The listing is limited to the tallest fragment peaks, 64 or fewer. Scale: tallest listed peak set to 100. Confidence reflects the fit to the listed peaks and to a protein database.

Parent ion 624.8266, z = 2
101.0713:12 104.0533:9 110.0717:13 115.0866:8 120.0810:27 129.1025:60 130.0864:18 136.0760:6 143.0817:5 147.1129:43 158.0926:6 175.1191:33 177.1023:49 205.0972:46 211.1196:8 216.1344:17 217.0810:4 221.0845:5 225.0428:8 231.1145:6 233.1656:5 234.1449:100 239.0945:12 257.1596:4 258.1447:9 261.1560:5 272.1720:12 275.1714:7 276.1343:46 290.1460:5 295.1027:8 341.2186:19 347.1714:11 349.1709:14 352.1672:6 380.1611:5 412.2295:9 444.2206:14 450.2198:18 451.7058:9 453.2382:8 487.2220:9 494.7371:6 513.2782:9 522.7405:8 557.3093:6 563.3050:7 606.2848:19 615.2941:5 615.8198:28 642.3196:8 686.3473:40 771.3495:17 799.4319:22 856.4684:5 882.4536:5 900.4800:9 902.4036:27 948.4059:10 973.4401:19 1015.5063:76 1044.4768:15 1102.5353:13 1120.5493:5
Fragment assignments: 147.1129 y1 +K; 234.1449 y2 +S; 349.1709 y3 +D; 450.2198 y4 +T; 563.3050 y5 +I; 444.2206 b4; 557.3093 b5 +L; 686.3473 b6 +E; 799.4319 b7 +I; 900.4800 b8 +T; 1015.5063 b9 +D; 1102.5353 b10 +S; 129.1025 y1-H2O; 130.0864 y1-NH3; 216.1344 y2-H2O; 211.1196 b2-NH3; 615.8198 parent-H2O(2+); 217.0810 int TD
Peptide: ARTDLEITDSK
Estimated confidence: secure
Elemental formula: C51H89N15O21
Calculated monoisotopic mass: 1247.6357 Da
Mass error: +2.3 ppm
Share of listed intensity explained: 46%
Backbone bonds with an ion: 7 of 10
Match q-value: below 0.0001
From protein: Phosphatidylinositol 4-phosphate 3-kinase C2 domain-containing subunit alpha (PIK3C2A, O00443)
Protein positions: 242-252
Species: Homo sapiens
Measured neutral mass: 1247.639 Da

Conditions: The study covers Homo sapiens and Mus musculus. Protein digestion was performed with trypsin. Measured on Q Exactive.